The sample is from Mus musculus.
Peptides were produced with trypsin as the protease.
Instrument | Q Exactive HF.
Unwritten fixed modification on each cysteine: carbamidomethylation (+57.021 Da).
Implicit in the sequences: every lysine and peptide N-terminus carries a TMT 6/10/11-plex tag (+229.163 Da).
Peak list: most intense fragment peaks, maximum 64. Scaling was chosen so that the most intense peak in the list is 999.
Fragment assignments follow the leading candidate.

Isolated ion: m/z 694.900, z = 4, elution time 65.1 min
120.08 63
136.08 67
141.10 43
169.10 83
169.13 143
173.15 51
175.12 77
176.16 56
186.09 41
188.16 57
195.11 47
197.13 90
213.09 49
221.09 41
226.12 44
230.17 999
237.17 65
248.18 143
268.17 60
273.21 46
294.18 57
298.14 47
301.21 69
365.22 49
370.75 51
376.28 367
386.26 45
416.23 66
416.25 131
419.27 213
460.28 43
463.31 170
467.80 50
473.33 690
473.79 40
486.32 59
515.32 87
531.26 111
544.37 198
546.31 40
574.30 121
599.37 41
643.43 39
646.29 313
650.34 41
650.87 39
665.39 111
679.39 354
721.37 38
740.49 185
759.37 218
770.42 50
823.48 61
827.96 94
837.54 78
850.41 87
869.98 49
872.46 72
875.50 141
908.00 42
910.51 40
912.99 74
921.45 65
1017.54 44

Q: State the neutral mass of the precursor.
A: M = (m/z − 1.00728) × 4 = 2775.571 Da.

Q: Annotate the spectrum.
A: 376.28 y1, 473.33 y2, 237.17 y2²⁺, 544.37 y3, 643.43 y4, 740.49 y5, 370.75 y5²⁺, 837.54 y6, 419.27 y6²⁺, 467.80 y7²⁺, 301.21 b1, 416.23 b2, 531.26 b3, 646.29 b4, 759.37 b5, 872.46 b6, 679.39 b8²⁺, 827.96 b11²⁺, 912.99 b13-H2O²⁺, 273.21 a1, 141.10 int. PA-CO, 169.10 int. PA, 169.13 int. PV-CO, 195.11 int. PP, 197.13 int. PV, 268.17 int. PVA, 294.18 int. PPV, 298.14 int. PAE, 365.22 int. PPVA, 486.32 int. QK, 230.17 whole tag

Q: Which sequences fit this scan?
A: ADDDIIQKPAETSPPPVAPK
Assignment confidence: high, 99%
Not ruled out: -

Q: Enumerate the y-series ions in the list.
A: y1, y2, y3, y4, y5, y6 and y7.